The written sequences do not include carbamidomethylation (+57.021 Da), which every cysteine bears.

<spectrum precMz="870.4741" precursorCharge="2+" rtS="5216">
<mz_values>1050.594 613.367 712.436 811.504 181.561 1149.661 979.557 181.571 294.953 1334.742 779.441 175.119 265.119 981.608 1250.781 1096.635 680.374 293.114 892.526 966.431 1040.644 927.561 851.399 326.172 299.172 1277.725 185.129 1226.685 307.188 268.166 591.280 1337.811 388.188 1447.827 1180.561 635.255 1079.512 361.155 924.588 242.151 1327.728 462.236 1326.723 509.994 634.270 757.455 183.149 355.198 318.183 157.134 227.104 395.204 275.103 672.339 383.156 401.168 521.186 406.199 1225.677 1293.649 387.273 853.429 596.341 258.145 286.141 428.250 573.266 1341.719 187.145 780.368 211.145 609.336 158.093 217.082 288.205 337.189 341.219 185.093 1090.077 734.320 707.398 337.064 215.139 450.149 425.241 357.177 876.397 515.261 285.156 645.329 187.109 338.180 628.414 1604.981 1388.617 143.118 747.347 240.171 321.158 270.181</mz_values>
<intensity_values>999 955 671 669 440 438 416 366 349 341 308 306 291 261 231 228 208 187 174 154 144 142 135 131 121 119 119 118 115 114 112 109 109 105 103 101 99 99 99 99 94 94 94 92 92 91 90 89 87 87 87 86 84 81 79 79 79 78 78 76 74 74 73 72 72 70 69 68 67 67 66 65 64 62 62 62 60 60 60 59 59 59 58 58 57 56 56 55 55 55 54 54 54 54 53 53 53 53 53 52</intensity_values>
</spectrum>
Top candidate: EYLGQVASIVATIGYR
Probability: 99%
PTMs: none; Chemical formula: C79H126N20O24; Calculated monoisotopic mass: 1738.9254 Da; Cleavages seen: 13 of 15; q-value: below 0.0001; From protein: Carbamoyl phosphate synthase arginine-specific large chain (CPA2, P03965); Location: 978-993; Taxon: Saccharomyces cerevisiae; Measured neutral mass: 1738.934 Da; Order not shown by the fragments: E1-Y2, T12-I13
Marked peaks: 158.093 -> y1-NH3, 175.119 -> y1, 258.145 -> internal VAS, 265.119 -> a2, 275.103 -> b2-H2O, 285.156 -> internal GQV, 293.114 -> b2, 299.172 -> internal LGQ, 321.158 -> y2-NH3, 338.180 -> y2, 388.188 -> b3-H2O, 395.204 -> y3, 406.199 -> b3, 462.236 -> internal YLGQ, 573.266 -> b5-H2O, 591.280 -> b5, 609.336 -> y5, 672.339 -> b6-H2O, 680.374 -> y6, 779.441 -> y7, 892.526 -> y8, 979.557 -> y9, 1050.594 -> y10, 1149.661 -> y11, 1277.725 -> y12, 1327.728 -> b13-H2O, 1334.742 -> y13, 1447.827 -> y14

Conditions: The sample is from Saccharomyces cerevisiae. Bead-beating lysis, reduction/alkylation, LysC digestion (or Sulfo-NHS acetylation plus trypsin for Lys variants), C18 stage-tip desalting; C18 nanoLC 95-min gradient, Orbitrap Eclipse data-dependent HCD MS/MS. The sample: material: cells; medium: medium lacking leucine and uracil. Proteolysis was carried out with trypsin. These are HCD spectra acquired on Orbitrap Eclipse.